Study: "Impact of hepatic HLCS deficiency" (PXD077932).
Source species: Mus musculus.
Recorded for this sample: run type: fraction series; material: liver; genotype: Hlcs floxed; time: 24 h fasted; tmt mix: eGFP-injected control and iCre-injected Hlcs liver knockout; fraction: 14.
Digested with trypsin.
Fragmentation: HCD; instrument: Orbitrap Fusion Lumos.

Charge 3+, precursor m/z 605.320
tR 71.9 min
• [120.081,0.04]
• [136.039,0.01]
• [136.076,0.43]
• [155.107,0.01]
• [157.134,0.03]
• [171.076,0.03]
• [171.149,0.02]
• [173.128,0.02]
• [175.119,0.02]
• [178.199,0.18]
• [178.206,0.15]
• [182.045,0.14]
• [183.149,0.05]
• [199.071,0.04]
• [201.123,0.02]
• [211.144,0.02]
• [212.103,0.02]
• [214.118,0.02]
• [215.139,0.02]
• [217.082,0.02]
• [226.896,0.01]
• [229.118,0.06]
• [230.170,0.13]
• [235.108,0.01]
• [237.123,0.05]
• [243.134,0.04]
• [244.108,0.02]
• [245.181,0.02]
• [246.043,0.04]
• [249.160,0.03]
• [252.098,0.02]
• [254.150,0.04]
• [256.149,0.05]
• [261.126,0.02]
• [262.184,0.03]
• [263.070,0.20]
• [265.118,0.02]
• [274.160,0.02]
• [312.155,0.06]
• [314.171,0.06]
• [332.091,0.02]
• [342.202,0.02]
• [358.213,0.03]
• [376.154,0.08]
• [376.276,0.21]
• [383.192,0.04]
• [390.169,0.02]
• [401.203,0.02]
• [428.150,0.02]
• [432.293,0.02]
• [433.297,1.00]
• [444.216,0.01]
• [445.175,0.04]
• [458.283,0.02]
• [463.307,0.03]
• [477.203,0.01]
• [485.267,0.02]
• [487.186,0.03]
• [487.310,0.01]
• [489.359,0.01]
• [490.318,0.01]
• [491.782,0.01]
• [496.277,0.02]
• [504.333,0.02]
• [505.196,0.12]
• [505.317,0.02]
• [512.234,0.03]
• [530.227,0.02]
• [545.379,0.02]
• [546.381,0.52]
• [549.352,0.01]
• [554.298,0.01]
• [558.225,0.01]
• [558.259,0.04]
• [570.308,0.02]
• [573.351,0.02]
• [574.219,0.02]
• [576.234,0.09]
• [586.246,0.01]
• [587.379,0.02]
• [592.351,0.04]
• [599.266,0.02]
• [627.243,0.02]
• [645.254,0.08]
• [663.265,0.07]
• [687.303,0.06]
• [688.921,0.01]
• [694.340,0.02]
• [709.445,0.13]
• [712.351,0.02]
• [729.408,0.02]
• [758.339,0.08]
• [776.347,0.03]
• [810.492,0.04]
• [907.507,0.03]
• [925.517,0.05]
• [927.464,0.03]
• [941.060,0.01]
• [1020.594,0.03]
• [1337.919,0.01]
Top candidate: DM(ox)LEASILDTYLGK(tmt) [firm]
Modified residues: oxidation on M2 and a TMT 6/10/11-plex tag on K14 | Elemental formula: C77[13C]4H133N16[15N]O27S | Monoisotopic mass: 1812.9382 Da | Matched intensity: 68% | Bond coverage: 12 of 13 | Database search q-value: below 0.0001 | Precursor neutral mass: 1812.938 Da | Stretches of unproven order: D1-M2
Matched peaks: imm. Y = 136.076, int(SI-CO) = 173.128, b2-CH4SO = 199.071, int(SI) = 201.123, int(LE-CO) = 215.139, int(DT) = 217.082, int(LD) = 229.118, whole tag = 230.170, int(TY-CO) = 237.123, int(LE) = 243.134, int(M(ox)L) = 261.126, b2 = 263.070, int(TY) = 265.118, b3-CH4SO = 312.155, int(LEA) = 314.171, int(ILD) = 342.202, b3 = 376.154, y1 = 376.276, int(M(ox)LE) = 390.169, int(LEAS) = 401.203, y2 = 433.297, a4 = 477.203, b4-H2O = 487.186, b4 = 505.196, b5-CH4SO = 512.234, y3 = 546.381, b5-H2O = 558.225, b5 = 576.234, b6-CH4SO = 599.266, b6-H2O = 645.254, b6 = 663.265, y4 = 709.445, b7-CH4SO = 712.351, b7-H2O = 758.339, b7 = 776.347, y5 = 810.492, y6-H2O = 907.507, y6 = 925.517, y7-H2O = 1020.594